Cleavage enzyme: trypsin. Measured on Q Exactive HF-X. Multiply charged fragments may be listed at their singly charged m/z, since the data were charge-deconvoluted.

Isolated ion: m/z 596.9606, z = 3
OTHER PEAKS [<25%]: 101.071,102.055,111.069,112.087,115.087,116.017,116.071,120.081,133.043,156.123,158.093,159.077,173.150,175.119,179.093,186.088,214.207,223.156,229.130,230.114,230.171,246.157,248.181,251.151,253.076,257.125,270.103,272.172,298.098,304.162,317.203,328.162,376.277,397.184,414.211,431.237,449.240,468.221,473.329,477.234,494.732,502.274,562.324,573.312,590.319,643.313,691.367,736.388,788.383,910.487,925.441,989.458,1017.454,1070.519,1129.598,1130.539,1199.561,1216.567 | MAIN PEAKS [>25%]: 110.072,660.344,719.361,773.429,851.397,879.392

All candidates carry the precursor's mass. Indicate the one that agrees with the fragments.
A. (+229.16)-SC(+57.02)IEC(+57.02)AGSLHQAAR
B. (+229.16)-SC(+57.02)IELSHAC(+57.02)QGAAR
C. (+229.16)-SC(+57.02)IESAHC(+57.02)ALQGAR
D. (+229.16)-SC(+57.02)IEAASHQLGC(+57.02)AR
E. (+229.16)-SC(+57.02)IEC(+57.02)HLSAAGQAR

Option E. For the b and y ions, the match counts are 10 for A, 9 for B, 9 for C, 8 for D and 16 for E.

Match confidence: almost certain, 99%
Fragment matches: 175.12 is y1 | 246.16 is y2 | 431.24 is y4 | 502.27 is y5 | 573.31 is y6 | 660.34 is y7 | 773.43 is y8 | 910.49 is y9 | 1070.52 is y10 | 1199.56 is y11 | 317.20 is b1 | 477.23 is b2 | 590.32 is b3 | 719.36 is b4 | 879.39 is b5 | 1216.57 is b8 | 158.09 is y1-17 | 229.13 is y2-17 | 414.21 is y4-17 | 643.31 is y7-17 | 449.24 is a2 | 562.32 is a3 | 691.37 is a4 | 851.40 is a5 | 159.08 is int. SA | 186.09 is int. GQ | 223.16 is int. HL-28 | 230.11 is int. SAA | 251.15 is int. HL | 257.13 is int. AGQ | 270.10 is int. C(+57.02)H-28 | 298.10 is int. C(+57.02)H | 328.16 is int. AAGQ | 101.07 is imm(Q) | 102.06 is imm(E) | 110.07 is imm(H) | 112.09 is imm(R-17) | 133.04 is imm(C(cam)) | 230.17 is intact tag